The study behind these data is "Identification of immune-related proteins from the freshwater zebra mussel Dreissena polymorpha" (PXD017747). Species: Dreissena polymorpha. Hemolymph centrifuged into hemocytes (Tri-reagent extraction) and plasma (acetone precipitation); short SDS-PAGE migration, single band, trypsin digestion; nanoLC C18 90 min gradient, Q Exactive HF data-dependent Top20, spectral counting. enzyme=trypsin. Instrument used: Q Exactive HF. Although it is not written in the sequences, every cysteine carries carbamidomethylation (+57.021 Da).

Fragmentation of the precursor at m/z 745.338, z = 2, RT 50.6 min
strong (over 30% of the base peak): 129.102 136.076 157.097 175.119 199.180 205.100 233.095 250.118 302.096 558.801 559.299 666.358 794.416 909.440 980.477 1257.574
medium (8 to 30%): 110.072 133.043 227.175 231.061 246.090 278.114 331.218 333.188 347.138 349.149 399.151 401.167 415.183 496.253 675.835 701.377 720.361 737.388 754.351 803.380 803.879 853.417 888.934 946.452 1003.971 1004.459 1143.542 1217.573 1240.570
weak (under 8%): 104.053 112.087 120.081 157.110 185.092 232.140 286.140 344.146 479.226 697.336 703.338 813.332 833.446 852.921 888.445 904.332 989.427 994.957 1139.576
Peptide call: TMNYADGAGIYGTR 99%
Modifications: none | Cleavages seen: 10 of 13 | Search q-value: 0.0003 | Protein: Amine oxidase (DPMN_110670, A0A9D4QP63) | Residues: 438-451 | Organism: Dreissena polymorpha
Peak assignments: 794.416 -> y8, 909.440 -> y9, 980.477 -> y10, 205.100 -> a2, 233.095 -> b2, 175.119 -> y1, 250.118 -> int. NY-CO, 666.358 -> y6, 1257.574 -> y12, 136.076 -> immonium Y, 1143.542 -> y11, 347.138 -> b3, 496.253 -> y4, 246.090 -> int. MN, 278.114 -> int. NY, 720.361 -> y7-NH3, 737.388 -> y7, 333.188 -> y3, 349.149 -> int. NYA, 104.053 -> immonium M, 479.226 -> y4-NH3, 112.087 -> immonium R-NH3, 157.110 -> y1-H2O